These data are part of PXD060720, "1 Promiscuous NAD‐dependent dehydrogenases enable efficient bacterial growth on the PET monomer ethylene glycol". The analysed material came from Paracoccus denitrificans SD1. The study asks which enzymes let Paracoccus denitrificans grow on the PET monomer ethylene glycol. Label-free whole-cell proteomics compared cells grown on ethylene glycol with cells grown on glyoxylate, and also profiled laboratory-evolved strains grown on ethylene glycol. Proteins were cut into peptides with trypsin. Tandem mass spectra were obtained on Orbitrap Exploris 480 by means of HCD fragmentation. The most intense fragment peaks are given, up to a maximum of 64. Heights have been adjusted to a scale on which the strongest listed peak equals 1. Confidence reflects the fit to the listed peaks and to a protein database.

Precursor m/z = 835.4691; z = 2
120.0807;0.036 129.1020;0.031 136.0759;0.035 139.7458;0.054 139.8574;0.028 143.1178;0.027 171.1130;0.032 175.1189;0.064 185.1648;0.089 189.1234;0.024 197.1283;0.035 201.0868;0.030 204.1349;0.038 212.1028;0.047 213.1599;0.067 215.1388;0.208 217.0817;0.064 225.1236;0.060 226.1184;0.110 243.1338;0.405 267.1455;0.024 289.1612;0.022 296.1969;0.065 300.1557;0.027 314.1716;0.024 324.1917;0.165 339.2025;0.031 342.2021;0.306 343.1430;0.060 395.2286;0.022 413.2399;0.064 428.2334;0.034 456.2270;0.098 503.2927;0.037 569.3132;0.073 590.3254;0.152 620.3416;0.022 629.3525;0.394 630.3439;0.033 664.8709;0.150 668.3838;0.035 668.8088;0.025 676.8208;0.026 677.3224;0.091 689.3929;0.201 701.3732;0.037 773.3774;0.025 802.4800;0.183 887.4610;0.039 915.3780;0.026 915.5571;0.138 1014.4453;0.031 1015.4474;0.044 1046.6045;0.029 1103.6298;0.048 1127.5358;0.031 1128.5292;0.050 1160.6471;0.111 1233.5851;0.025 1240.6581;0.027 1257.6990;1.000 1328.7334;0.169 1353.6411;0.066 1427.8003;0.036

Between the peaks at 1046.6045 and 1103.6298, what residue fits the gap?
The peaks are 57.0253 apart, matching glycine (G) with residue mass 57.0215.

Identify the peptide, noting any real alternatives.
ELVAPGGMLIVSTLNR
P(correct): 99%
Could also be: -

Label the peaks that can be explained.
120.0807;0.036 [?] 129.1020;0.031 [?] 136.0759;0.035 [?] 139.7458;0.054 [?] 139.8574;0.028 [?] 143.1178;0.027 [int. VA-CO] 171.1130;0.032 [int. VA] 175.1189;0.064 [y1] 185.1648;0.089 [int. LV-CO] 189.1234;0.024 [?] 197.1283;0.035 [?] 201.0868;0.030 [?] 204.1349;0.038 [?] 212.1028;0.047 [int. PGG] 213.1599;0.067 [int. LV] 215.1388;0.208 [a2] 217.0817;0.064 [?] 225.1236;0.060 [b2-H2O] 226.1184;0.110 [int. APG] 243.1338;0.405 [b2] 267.1455;0.024 [?] 289.1612;0.022 [y2] 296.1969;0.065 [?] 300.1557;0.027 [?] 314.1716;0.024 [?] 324.1917;0.165 [b3-H2O] 339.2025;0.031 [?] 342.2021;0.306 [b3] 343.1430;0.060 [int. PGGM] 395.2286;0.022 [b4-H2O] 413.2399;0.064 [b4] 428.2334;0.034 [?] 456.2270;0.098 [int. PGGML] 503.2927;0.037 [y4] 569.3132;0.073 [int. PGGMLI] 590.3254;0.152 [y5] 620.3416;0.022 [y12-H2O++] 629.3525;0.394 [y12++] 630.3439;0.033 [?] 664.8709;0.150 [y13++] 668.3838;0.035 [?] 668.8088;0.025 [?] 676.8208;0.026 [?] 677.3224;0.091 [?] 689.3929;0.201 [y6] 701.3732;0.037 [?] 773.3774;0.025 [?] 802.4800;0.183 [y7] 887.4610;0.039 [?] 915.3780;0.026 [?] 915.5571;0.138 [y8] 1014.4453;0.031 [?] 1015.4474;0.044 [?] 1046.6045;0.029 [y9] 1103.6298;0.048 [y10] 1127.5358;0.031 [?] 1128.5292;0.050 [?] 1160.6471;0.111 [y11] 1233.5851;0.025 [?] 1240.6581;0.027 [?] 1257.6990;1.000 [y12] 1328.7334;0.169 [y13] 1353.6411;0.066 [?] 1427.8003;0.036 [y14]

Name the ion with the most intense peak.
m/z 1257.6990 represents y12, namely the last 12 residues (PGGMLIVSTLNR), charge 1+.

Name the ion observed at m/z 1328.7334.
You are looking at y13 at m/z 1328.7334, which corresponds to the last 13 residues (APGGMLIVSTLNR), charge 1+.